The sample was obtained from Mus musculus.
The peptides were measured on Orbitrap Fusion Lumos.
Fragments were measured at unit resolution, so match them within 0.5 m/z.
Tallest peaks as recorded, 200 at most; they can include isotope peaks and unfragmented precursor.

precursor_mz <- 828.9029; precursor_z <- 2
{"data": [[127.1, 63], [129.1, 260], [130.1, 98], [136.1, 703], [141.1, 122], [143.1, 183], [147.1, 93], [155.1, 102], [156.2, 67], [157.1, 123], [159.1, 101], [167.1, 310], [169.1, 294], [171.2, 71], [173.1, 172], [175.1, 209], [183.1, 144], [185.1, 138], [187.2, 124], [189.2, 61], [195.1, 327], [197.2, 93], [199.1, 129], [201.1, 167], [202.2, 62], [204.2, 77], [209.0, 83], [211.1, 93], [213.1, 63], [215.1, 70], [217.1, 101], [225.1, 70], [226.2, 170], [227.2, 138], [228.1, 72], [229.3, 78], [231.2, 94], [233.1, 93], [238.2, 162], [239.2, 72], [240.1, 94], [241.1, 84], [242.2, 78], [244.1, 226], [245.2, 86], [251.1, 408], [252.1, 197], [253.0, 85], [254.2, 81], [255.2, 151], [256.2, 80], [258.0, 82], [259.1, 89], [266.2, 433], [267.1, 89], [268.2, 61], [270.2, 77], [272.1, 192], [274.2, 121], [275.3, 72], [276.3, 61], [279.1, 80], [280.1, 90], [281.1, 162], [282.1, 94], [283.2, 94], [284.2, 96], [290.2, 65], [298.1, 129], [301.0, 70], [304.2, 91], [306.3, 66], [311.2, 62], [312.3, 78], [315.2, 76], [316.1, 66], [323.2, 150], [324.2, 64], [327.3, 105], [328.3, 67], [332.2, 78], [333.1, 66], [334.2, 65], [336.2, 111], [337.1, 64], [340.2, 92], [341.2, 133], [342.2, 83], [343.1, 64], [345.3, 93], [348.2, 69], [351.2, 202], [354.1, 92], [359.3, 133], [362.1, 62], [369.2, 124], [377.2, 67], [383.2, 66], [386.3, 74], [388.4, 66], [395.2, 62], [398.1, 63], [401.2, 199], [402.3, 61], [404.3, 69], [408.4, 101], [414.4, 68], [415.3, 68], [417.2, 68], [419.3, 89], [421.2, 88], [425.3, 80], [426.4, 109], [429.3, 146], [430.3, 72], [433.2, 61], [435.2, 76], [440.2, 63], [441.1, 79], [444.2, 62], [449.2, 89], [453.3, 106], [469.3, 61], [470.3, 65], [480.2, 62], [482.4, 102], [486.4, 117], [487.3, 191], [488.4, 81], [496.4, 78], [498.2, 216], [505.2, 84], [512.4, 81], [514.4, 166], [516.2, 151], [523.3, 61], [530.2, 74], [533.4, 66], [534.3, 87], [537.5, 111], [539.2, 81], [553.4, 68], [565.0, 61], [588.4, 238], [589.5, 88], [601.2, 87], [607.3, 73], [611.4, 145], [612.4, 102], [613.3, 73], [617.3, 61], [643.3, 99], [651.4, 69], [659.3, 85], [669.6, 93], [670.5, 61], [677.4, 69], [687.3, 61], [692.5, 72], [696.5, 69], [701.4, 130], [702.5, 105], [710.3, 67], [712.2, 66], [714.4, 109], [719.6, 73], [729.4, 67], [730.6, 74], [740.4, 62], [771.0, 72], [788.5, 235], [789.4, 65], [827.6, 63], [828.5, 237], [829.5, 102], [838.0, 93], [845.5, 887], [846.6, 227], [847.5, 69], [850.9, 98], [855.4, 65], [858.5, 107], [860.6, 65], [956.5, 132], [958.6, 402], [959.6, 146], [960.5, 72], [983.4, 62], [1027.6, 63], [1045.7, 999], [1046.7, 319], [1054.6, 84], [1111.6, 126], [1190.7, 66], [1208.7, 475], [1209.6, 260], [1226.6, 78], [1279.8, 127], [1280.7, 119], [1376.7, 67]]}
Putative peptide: LS[+79.9663]PAYSLGSLTGASPR [0.99]
Calculated mass: 1655.7920 Da
Matched intensity: 32%
Backbone bonds with an ion: 14 of 15
Protein: Pleckstrin homology-like domain family B member 1 (Phldb1, Q6PDH0)
Position in protein: 540-555
Taxon: Mus musculus
Neutral mass: 1655.791 Da
Order taken from the database: L1-S2
Assigned peaks: 1045.7 y11, 845.5 y9, 136.1 imm(Y), 1208.7 y12, 958.6 y10, 1046.7 y11 isotope, 588.4 y6, 788.5 y8, 846.6 y9 isotope, 175.1 y1, 351.2 b4-H3PO4, 272.1 y2, 487.3 y5, 281.1 b2, 255.2 y2-NH3, 959.6 y10 isotope, 183.1 b2-H3PO4, 341.2 y3-H2O, 359.3 y3, 956.5 b9, 701.4 y7, 1279.8 y13, 1280.7 y13 isotope, 714.4 b7-H3PO4, 858.5 b9-H3PO4, 280.1 b3-H3PO4, 449.2 b4, 421.2 a4, 589.5 y6 isotope, 601.2 b6-H3PO4, 488.4 y5 isotope, 430.3 y4, 1376.7 y14, 1190.7 y12-H2O, 470.3 y5-NH3, 789.4 y8 isotope, 1027.6 y11-H2O, 469.3 y5-H2O